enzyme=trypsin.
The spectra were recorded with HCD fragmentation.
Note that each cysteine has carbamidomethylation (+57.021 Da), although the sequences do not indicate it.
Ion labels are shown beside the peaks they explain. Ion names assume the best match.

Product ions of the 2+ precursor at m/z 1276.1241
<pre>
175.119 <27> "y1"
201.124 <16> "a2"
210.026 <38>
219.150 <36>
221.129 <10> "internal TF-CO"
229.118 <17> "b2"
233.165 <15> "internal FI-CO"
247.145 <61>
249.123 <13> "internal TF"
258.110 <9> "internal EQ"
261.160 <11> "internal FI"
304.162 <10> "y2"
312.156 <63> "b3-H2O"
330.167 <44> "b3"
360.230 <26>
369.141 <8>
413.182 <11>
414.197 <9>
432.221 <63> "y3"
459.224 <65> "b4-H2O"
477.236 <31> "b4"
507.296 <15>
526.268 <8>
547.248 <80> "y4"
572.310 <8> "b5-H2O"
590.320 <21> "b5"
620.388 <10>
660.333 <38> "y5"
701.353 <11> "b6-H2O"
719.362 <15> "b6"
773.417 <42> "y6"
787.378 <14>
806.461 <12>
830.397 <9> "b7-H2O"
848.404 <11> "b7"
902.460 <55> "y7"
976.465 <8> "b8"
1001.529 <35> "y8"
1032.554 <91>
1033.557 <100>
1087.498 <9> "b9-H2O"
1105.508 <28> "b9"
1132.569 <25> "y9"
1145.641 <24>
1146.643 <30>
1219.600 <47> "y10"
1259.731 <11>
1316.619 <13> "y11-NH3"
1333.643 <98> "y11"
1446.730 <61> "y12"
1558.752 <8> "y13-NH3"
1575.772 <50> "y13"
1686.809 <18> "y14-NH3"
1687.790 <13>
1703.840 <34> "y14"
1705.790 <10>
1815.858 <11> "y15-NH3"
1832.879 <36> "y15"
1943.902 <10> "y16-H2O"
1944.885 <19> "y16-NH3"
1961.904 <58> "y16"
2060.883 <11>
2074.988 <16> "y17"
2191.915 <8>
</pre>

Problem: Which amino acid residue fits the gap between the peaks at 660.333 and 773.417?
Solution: The gap is 113.084, which matches leucine or isoleucine (L/I), residue mass 113.084.

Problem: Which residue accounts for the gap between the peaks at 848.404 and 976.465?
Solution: Gap of 128.061 observed, consistent with residue mass 128.059 for glutamine (Q).

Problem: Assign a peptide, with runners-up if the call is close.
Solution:
* DLTFIEEQEINSMVELIDQER [firm, 99%]

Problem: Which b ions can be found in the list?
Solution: b2, b3, b4, b5, b6, b7, b8 and b9.

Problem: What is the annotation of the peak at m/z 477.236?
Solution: m/z 477.236 represents b4, namely the first 4 residues (DLTF), charge 1+.

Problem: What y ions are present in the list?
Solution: y1, y2, y3, y4, y5, y6, y7, y8, y9, y10, y11, y12, y13, y14, y15, y16 and y17.

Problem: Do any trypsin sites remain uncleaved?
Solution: Missed cleavages: none.